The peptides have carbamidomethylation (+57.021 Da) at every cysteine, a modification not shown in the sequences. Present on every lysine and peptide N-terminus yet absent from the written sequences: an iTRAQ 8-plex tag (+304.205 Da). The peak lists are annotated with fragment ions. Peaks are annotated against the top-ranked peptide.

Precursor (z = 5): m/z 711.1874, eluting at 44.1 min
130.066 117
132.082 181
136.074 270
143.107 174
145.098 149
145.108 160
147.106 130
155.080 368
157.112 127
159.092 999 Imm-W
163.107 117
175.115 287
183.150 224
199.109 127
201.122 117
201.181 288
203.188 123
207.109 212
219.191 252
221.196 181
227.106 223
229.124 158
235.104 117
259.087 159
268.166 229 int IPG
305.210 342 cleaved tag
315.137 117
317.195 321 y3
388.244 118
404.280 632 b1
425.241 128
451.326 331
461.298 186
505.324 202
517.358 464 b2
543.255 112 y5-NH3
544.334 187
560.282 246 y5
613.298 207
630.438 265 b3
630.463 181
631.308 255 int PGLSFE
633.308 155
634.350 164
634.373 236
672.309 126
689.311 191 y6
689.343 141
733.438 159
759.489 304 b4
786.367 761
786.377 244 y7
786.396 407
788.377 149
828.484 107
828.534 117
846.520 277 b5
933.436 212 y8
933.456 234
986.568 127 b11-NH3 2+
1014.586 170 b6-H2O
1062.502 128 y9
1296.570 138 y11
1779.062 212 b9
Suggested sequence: VLLESWWQKPIPGLSFEFPEQDAAR 0.99
Chemical formula: C153[13C]14H251N39[15N]2O44; Calculated monoisotopic mass: 3550.9074 Da; Share of listed intensity explained: 40%; Bonds covered: 13 of 24; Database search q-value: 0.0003; Protein's organism: Felis catus; Measured neutral mass: 3550.901 Da

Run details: The biological material was derived from Felis catus. Digestion: trypsin. Tandem mass spectra were obtained on TripleTOF 5600.